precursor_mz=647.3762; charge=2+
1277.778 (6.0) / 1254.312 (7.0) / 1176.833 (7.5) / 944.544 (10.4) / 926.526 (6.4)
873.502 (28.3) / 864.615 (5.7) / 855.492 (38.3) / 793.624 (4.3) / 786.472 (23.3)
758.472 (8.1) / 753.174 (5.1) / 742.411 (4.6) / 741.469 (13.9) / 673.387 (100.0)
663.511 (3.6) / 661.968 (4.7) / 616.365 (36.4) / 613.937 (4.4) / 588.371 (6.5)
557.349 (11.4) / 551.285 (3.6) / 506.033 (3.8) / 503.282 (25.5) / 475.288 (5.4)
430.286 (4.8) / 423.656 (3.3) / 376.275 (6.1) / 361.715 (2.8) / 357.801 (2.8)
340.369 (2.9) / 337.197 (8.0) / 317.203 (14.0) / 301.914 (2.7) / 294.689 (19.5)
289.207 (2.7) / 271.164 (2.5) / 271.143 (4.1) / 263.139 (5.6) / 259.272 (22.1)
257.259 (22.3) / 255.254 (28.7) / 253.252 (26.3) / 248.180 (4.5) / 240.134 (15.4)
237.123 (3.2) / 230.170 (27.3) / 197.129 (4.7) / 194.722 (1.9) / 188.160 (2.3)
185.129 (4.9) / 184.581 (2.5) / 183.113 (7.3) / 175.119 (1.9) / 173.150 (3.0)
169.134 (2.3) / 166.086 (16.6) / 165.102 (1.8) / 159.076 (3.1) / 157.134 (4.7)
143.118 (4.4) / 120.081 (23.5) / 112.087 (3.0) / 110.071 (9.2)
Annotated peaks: {"166.086": "y1", "237.123": "y2", "317.203": "b1", "503.282": "b2", "616.365": "b3", "673.387": "b4", "786.472": "b5", "873.502": "b6", "944.544": "b7", "855.492": "b6-H2O", "926.526": "b7-H2O", "289.207": "a1", "475.288": "a2", "588.371": "a3", "758.472": "a5", "157.134": "int(AL-CO)", "159.076": "int(SA)", "185.129": "int(AL)", "120.081": "Imm-F", "230.170": "intact tag"}
Putative peptide: [+229.1629]-SWLGISALAF
Estimated probability: 0.99
Alternatives: -
Modified residues: a TMT 6/10/11-plex tag on the N-terminus; Backbone bonds with an ion: 9 of 9; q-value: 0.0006; Measured neutral mass: 1292.738 Da; Termini: one end was not made by the enzyme

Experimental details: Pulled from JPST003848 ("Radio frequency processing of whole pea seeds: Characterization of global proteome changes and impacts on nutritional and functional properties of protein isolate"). The material is from Lathyrus oleraceus subsp. oleraceus. Recorded for this sample: material: seed protein isolate. Digest: trypsin. The instrument in this experiment was Q Exactive.